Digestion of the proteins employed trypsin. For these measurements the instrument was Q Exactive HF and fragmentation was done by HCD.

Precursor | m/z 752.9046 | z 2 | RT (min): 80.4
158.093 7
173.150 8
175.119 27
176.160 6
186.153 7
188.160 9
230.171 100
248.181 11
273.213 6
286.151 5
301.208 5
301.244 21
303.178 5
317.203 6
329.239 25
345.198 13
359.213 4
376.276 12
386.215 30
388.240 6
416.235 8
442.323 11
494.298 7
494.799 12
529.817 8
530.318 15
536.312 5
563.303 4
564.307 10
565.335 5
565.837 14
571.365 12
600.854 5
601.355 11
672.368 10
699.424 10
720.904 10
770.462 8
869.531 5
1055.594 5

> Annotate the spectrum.
m/z 175.119: y1
m/z 303.178: y2
m/z 329.239: b1
m/z 442.323: b2
m/z 571.365: b3
m/z 699.424: b4
m/z 770.462: b5
m/z 869.531: b6
m/z 1055.594: b8
m/z 158.093: y1-NH3
m/z 286.151: y2-NH3
m/z 386.215: y3-CH4SO
m/z 301.244: a1
m/z 720.904: precursor-CH4SO^2
m/z 230.171: tag ion

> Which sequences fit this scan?
(+229.16)-VLEQAVADM(+15.99)QR
Posterior probability: 0.99

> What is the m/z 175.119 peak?
m/z 175.119 is labelled y1, which refers to the last residue (R), charge 1+.

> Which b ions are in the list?
b1, b2, b3, b4, b5, b6 and b8.

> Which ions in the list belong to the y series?
y1 and y2.

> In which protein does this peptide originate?
Phage shock protein A (EMIHUDRAFT_465242, R1D7G1), residues 28 to 38 (other genes whose proteins hold it: 1).